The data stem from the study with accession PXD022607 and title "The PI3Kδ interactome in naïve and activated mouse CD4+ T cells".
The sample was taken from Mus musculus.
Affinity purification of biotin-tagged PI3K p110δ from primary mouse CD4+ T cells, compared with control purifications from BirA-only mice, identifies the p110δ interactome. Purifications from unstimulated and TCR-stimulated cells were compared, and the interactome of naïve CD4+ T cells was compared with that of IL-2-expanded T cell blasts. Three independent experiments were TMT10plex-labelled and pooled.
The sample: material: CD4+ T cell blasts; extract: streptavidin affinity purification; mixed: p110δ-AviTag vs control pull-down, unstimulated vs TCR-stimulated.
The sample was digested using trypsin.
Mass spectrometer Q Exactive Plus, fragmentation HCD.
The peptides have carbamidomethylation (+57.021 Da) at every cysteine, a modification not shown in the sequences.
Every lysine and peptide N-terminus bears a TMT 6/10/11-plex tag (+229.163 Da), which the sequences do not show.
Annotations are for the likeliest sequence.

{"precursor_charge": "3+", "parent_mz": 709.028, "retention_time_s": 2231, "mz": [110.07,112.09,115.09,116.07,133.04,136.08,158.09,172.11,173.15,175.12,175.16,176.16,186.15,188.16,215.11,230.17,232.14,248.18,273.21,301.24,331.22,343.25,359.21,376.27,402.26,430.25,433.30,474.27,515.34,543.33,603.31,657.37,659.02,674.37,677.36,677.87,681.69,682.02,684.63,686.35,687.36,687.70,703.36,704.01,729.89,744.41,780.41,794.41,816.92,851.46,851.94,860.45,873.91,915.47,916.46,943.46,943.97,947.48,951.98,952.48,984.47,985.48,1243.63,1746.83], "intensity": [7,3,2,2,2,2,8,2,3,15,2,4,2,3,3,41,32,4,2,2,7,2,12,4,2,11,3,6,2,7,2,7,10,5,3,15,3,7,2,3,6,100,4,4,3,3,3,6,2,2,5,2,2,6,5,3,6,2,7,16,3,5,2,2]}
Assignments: 112.09 imm. R-NH3 | 133.04 imm. C(cam) | 158.09 y1-NH3 | 175.12 y1 | 215.11 y2-NH3 | 230.17 tag ion | 232.14 y2 | 331.22 a1 | 359.21 b1 | 402.26 a2 | 430.25 b2 | 474.27 y4 | 515.34 a3 | 543.33 b3 | 603.31 y5 | 657.37 b4 | 686.35 y6-CH4SO | 687.70 precursor-CH4SO+++ | 703.36 precursor-NH3+++ | 744.41 b5 | 947.48 b12++
Suggested sequence: EALNSCNKM[+15.9949]EIEGR
Assignment confidence: 99%
Molecular formula: C81[13C]8H151N23[15N]2O30S2
Explained intensity: 59%
Protein: Nucleolin (Ncl, P09405)
Location: 539-552
Species: Mus musculus
Measured neutral mass: 2124.062 Da
Order not shown by the fragments: C6-M9, I11-E12